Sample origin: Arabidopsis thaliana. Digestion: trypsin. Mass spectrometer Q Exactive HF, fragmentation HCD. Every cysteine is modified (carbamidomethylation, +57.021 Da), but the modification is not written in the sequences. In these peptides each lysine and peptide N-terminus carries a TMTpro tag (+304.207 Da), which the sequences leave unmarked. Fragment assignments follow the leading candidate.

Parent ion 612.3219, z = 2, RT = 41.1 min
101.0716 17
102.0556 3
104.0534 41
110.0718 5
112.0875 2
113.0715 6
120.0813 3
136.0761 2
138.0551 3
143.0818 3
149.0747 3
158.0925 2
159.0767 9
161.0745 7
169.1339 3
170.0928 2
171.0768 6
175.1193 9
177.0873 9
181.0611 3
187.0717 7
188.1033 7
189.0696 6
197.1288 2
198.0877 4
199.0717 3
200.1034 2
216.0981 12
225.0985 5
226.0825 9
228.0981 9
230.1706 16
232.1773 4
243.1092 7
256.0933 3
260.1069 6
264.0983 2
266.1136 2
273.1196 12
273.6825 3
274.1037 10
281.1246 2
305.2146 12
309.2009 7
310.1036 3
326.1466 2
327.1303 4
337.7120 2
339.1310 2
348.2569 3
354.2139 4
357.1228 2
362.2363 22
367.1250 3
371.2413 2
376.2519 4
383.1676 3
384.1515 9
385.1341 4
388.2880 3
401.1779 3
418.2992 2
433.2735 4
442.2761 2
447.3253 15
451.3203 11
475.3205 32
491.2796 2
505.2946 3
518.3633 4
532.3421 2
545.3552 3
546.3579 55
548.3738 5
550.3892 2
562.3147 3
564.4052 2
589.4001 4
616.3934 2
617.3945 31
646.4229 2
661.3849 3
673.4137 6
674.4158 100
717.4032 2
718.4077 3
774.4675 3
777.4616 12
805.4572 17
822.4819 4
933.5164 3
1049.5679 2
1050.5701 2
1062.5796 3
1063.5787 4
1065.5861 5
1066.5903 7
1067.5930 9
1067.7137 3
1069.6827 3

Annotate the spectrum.
* 177.0873 = y(2)
* 362.2363 = b(1)
* 475.3205 = b(2)
* 546.3579 = b(3)
* 617.3945 = b(4)
* 674.4158 = b(5)
* 805.4572 = b(6)
* 933.5164 = b(7)
* 159.0767 = y(2)-H2O
* 273.1196 = y(3)-H2O
* 274.1037 = y(3)-NH3
* 401.1779 = y(4)-H2O
* 447.3253 = a(2)
* 518.3633 = a(3)
* 589.4001 = a(4)
* 646.4229 = a(5)
* 777.4616 = a(6)
* 143.0818 = int(AA)
* 161.0745 = int(GM-CO)
* 188.1033 = int(NT-CO)
* 189.0696 = int(GM)
* 198.0877 = int(NT-H2O)
* 200.1034 = int(AAG)
* 216.0981 = int(NT)
* 243.1092 = int(QN)
* 260.1069 = int(MQ)
* 101.0716 = immonium Q
* 104.0534 = immonium M
* 305.2146 = tag ion

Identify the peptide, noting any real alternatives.
GIAAGMQNTG (prob. 0.99)

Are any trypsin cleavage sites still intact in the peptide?
None.

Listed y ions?
y2.